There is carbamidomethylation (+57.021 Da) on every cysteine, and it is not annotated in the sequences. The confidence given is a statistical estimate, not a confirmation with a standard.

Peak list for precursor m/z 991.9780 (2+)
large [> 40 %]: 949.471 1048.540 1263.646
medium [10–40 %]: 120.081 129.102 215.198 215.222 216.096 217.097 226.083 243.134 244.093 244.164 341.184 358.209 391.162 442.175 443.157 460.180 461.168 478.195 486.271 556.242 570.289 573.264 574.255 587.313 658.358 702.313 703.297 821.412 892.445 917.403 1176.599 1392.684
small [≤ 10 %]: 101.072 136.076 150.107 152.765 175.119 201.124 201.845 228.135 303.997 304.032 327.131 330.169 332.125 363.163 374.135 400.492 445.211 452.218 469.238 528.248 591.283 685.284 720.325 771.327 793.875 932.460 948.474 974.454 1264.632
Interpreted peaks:
y2 +PK 244.164
y3 +N 358.209
y4 +Q 486.271
y5 +T 587.313
y6 +A 658.358
y7 +Y 821.412
y8 +A 892.445
y9 +G 949.471
y10 +V 1048.540
y11 +Q 1176.599
y12 +S 1263.646
y13 +E 1392.684
b2 +QD 244.093
b3 +F 391.162
b4 +S 478.195
b5 +L 591.283
b6 +E 720.325
y1-H2O 129.102
y3-NH3 341.184
y4-NH3 469.238
y5-NH3 570.289
y9-NH3 932.460
b2-H2O 226.083
b3-NH3 374.135
b4-H2O 460.180
b4-NH3 461.168
b5-H2O 573.264
b5-NH3 574.255
b6-H2O 702.313
b6-NH3 703.297
b8-H2O 917.403
a1 101.072
a2 216.096
a3 363.163
int(SL) 201.124
int(QV) 228.135
int(LE) 243.134
int(SLE) 330.169
imm(F) 120.081
imm(Y) 136.076
Match: QDFSLESQVGAYATQNPK [high]
Monoisotopic mass: 1981.9381 Da | Bond coverage: 15 of 17 | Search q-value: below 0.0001 | From protein: Arabinose 5-phosphate isomerase (kdsD, A0AAI8QHB8) | Organism: Helicobacter cinaedi | Neutral mass: 1981.941 Da | Order taken from the database: Q1-D2, P17-K18

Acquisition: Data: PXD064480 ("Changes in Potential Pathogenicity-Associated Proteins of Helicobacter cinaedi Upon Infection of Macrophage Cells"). Sample source (organism): Helicobacter cinaedi CCUG 18818 = ATCC BAA-847. The sample: strain: ATCC BAA-847. enzyme=trypsin. The data come from Q Exactive HF.